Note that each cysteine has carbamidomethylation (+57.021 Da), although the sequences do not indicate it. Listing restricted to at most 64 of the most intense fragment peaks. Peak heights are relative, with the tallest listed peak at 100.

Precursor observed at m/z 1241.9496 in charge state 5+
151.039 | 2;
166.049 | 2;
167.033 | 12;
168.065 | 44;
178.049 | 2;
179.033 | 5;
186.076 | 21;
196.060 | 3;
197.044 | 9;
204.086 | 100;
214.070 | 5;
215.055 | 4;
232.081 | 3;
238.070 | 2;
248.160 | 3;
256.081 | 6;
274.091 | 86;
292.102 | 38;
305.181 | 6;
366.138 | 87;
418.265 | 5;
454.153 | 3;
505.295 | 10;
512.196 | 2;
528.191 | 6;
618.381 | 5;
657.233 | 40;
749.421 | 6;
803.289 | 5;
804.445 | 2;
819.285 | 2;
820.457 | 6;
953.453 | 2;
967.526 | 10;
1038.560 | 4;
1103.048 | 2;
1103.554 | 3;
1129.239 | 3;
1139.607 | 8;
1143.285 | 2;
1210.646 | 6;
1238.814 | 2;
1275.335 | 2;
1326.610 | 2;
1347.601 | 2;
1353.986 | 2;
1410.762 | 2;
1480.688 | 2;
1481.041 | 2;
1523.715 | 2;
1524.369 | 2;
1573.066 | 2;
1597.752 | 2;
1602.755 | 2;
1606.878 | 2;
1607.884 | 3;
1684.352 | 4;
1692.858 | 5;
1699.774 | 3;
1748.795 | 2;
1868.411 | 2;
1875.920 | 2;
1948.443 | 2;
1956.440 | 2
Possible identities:
#1 QLAHQSNSTNIFFSPVSIATAFAMLSLGTK, glycosylated (about 3024 Da of glycan, composition uncertain) (0.90)
Neutral mass: 6204.712 Da
Annotation:
- oxonium HexNAc-2H2O, 168.065
- oxonium HexNAc-H2O, 186.076
- oxonium HexNAc, 204.086
- y2, 248.160
- oxonium NeuAc-H2O, 274.091
- oxonium NeuAc, 292.102
- y3, 305.181
- oxonium HexHexNAc, 366.138
- y4, 418.265
- y5, 505.295
- oxonium HexHexNAcFuc, 512.196
- oxonium Hex2HexNAc, 528.191
- y6, 618.381
- oxonium HexHexNAcNeuAc, 657.233
- y7, 749.421
- y8, 820.457
- y9, 967.526
- y10, 1038.560
- y11, 1139.607
- y12, 1210.646
- y14, 1410.762
- y16, 1606.878
- y16 iso1, 1607.884
- Y1 2+, 1692.858
- Y4 2+, 1956.440

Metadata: Sample details: material: plasma. The peptides come from proteins digested with trypsin. Fragmentation | HCD.